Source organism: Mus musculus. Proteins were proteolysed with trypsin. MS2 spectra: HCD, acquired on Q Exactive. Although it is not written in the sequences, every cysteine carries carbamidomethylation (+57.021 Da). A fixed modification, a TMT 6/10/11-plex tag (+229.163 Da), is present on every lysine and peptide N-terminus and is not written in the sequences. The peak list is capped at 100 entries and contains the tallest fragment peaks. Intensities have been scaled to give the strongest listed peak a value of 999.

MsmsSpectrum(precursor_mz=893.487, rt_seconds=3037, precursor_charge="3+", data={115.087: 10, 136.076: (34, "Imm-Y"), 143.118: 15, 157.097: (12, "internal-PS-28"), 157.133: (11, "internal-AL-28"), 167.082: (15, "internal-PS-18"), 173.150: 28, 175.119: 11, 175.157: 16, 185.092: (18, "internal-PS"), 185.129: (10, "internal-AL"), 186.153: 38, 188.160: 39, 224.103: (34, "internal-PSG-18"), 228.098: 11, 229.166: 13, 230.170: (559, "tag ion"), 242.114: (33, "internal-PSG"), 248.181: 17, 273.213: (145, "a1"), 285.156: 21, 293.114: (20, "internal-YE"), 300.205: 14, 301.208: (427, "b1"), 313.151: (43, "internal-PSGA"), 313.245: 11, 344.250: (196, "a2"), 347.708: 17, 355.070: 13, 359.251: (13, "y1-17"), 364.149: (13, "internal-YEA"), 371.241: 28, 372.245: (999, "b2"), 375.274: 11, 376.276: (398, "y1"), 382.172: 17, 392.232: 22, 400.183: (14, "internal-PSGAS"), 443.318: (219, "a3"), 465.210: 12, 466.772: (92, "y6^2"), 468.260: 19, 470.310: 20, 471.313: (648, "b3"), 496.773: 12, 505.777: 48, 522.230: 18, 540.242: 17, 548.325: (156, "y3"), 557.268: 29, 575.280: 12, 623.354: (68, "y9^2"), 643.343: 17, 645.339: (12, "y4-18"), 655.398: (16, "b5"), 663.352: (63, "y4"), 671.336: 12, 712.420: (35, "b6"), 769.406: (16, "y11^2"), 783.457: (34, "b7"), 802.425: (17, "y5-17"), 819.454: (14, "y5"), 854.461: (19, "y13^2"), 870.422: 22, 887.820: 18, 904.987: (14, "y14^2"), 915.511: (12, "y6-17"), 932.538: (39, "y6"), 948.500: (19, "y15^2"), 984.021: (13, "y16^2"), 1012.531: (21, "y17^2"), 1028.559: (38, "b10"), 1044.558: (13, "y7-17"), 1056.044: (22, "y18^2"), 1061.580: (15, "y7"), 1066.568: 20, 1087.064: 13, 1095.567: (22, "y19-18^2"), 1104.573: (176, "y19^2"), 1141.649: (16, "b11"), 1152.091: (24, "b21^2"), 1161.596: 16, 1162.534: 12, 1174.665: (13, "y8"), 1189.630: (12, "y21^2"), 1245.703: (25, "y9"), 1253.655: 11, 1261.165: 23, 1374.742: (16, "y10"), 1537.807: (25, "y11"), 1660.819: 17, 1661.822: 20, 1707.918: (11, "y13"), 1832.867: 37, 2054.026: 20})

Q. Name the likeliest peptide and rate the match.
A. AAVPSGASTGIYEALELRDGDK (99%)

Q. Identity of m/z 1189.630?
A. At m/z 1189.630: y21^2, corresponding to the last 21 residues (AVPSGASTGIYEALELRDGDK), charge 2+.